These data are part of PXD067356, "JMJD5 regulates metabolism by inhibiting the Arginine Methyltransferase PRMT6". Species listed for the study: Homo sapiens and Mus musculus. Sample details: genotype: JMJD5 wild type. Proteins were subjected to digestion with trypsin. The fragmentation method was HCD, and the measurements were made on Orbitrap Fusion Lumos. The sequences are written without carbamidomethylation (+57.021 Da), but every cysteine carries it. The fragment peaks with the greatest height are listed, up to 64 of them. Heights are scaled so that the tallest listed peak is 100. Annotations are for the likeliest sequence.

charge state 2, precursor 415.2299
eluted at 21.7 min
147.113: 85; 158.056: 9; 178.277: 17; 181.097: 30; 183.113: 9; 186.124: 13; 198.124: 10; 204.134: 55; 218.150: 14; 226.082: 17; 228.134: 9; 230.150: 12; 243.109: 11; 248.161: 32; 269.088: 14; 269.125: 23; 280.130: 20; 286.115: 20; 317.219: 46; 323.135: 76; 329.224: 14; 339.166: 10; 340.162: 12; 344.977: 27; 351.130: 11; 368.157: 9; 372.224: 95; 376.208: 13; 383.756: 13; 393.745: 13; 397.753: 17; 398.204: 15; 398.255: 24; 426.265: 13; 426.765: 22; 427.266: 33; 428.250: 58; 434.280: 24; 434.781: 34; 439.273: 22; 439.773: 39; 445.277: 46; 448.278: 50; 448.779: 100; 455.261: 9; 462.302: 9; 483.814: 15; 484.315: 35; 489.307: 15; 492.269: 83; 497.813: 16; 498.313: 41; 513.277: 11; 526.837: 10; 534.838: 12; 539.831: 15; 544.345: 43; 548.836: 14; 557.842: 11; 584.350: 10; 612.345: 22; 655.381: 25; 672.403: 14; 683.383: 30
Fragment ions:
147.113	y1 +K
204.134	y2 +G
317.219	y3 +L
445.277	y4 +Q
544.345	y5 +V
672.403	y6 +Q
158.056	b1 +[Carbamyl]-N
286.115	b2 +Q
186.124	y2-18
427.266	y4-18
428.250	y4-17
655.381	y6-17
269.088	b2-17
368.157	b3-17
Likeliest peptide: [Carbamyl]-NQVQLGK [0.85]; alternatively something unlisted [0.15]
Modified residues: carbamylation on the N-terminus | Calculated monoisotopic mass: 828.4454 Da | Explained intensity: 28% | Bond coverage: 6 of 6 | Source protein: Spindle assembly abnormal protein 6 homolog (SASS6, Q6UVJ0) | Protein's organism: Homo sapiens | Measured neutral mass: 828.445 Da